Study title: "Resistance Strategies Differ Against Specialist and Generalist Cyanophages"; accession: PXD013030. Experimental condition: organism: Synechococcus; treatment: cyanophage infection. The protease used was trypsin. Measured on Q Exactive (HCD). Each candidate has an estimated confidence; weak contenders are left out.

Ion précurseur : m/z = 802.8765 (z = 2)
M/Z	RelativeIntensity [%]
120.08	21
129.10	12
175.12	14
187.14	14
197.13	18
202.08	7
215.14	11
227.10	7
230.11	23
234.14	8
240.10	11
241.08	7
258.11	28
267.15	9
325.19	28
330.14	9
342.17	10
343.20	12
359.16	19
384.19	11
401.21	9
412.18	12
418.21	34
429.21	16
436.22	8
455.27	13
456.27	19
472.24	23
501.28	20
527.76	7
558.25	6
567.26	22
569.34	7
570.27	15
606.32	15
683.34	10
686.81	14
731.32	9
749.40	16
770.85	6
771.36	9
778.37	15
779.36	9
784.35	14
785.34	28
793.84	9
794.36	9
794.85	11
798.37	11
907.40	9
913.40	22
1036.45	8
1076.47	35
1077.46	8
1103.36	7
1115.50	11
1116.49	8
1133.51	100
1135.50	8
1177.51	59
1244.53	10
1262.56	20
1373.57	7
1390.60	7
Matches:
1) ITQEPEEGDGLW(+15.99)SK (prob. 90%)
Molecular formula: C69H105N17O27
Mass error: +1.2 ppm
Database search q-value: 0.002
Neutral mass: 1603.738 Da
Order taken from the database: I1-T2, G8-D9, G10-L11, S13-K14
Marked peaks: y2 234.14, y3 436.22, y5 606.32, y7 778.37, y8 907.40, y9 1036.45, y10 1133.51, y10++ 567.26, y11 1262.56, y12 1390.60, b2 215.14, b3 343.20, b4 472.24, y1-H2O 129.10, y3-H2O 418.21, y10-H2O 1115.50, y10-NH3 1116.49, y10-H2O++ 558.25, y11-H2O 1244.53, y12-NH3 1373.57, y12-H2O++ 686.81, b2-H2O 197.13, b3-H2O 325.19, a2 187.14, prec-NH3++ 794.36, int. EP 227.10, int. TQ 230.11, int. QE-H2O 240.10, int. QE 258.11, int. TQE 359.16, prec-NH3++ isotope 794.85